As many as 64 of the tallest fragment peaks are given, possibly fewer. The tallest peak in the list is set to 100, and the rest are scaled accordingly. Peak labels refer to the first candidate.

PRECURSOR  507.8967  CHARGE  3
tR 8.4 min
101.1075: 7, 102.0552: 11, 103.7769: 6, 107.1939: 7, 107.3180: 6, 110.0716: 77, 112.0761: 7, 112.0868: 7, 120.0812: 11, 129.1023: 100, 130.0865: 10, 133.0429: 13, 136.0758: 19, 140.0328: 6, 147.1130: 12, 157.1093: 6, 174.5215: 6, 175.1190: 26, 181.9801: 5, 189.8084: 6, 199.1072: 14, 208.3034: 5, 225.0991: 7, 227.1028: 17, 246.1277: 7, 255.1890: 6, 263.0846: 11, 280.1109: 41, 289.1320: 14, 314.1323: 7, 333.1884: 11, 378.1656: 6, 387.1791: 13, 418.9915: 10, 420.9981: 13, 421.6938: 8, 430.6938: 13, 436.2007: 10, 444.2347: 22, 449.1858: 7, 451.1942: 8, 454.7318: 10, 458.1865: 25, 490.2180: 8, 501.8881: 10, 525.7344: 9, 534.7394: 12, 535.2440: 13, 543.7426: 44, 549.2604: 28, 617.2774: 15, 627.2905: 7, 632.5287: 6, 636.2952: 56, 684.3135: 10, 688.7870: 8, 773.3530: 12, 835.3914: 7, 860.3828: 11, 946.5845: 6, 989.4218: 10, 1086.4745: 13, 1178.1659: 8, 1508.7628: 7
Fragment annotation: y1 175.12 | y3 333.19 | y5 549.26 | y6 636.30 | y7 773.35 | y7^2 387.18 | y8 860.38 | y8^2 430.69 | y9 989.42 | y10 1086.47 | y10^2 543.74 | y11^2 617.28 | b2 289.13 | b3 436.20 | y1-H2O 157.11 | y8-H2O^2 421.69 | y10-H2O^2 534.74 | y12-NH3^2 688.79 | a1 101.11 | parent-H2O^3 501.89 | int(PE-CO) 199.11 | int(SH) 225.10 | int(PE) 227.10 | int(PES) 314.13 | int(PESH) 451.19 | imm E 102.06 | imm H 110.07 | imm R-NH3 112.09 | imm F 120.08 | imm C(cam) 133.04 | y10-H2O^2 iso1 535.24
Best match: KC(+57.02)FPESHSSEASR
Reliability: 0.99
Modifications: carbamidomethylation on C2; Chemical formula: C62H96N20O23S; Monoisotopic mass: 1520.6678 Da; Share of listed intensity explained: 55%; Measured neutral mass: 1520.668 Da

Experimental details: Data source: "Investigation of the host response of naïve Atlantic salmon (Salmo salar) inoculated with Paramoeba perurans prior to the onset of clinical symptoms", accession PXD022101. Sample source (organism): Salmo salar. Conditions of this sample: material: blood serum. The digest was prepared with trypsin. How were the spectra acquired? On Q Exactive, using HCD.